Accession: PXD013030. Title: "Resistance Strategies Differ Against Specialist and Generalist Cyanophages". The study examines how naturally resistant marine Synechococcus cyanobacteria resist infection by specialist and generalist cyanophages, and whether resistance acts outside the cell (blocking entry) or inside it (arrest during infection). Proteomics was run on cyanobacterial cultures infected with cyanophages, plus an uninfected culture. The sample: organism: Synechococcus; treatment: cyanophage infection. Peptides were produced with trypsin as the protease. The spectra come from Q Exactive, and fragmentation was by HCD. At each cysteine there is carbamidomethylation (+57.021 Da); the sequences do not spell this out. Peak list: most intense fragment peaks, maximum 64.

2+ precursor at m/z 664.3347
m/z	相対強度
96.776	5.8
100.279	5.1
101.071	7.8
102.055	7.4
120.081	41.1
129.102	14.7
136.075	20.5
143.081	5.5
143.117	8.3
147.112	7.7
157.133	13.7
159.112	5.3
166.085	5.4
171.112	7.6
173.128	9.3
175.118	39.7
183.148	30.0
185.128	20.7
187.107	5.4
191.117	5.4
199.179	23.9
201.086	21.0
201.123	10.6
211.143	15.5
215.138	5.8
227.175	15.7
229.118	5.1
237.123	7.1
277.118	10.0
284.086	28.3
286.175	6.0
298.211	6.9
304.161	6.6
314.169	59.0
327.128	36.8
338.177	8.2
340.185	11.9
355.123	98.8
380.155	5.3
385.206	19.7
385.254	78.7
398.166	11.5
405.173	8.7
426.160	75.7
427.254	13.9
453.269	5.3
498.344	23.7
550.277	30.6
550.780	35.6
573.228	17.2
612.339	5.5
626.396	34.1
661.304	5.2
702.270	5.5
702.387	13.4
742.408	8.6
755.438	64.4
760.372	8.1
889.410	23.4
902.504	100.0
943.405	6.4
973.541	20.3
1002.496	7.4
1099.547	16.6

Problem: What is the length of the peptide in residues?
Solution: Residue count: 12.

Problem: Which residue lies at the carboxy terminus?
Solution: That is arginine (R).

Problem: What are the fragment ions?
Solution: 175.118 -> y1, 385.254 -> y3, 626.396 -> y5, 755.438 -> y6, 902.504 -> y7, 973.541 -> y8, 284.086 -> b3, 355.123 -> b4, 426.160 -> b5, 573.228 -> b6, 702.270 -> b7, 943.405 -> b9, 327.128 -> a4, 398.166 -> a5, 143.081 -> int AA, 183.148 -> int LP-CO, 211.143 -> int LP, 277.118 -> int FE, 405.173 -> int FEQ, 101.071 -> Imm-Q, 102.055 -> Imm-E, 120.081 -> Imm-F

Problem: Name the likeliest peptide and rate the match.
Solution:
- (-17.03)-QGDAAFEQLPIR: almost certain, 99%

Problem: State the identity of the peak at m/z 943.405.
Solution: The annotation at m/z 943.405 is b9, which stands for the first 9 residues (QGDAAFEQL), charge 1+.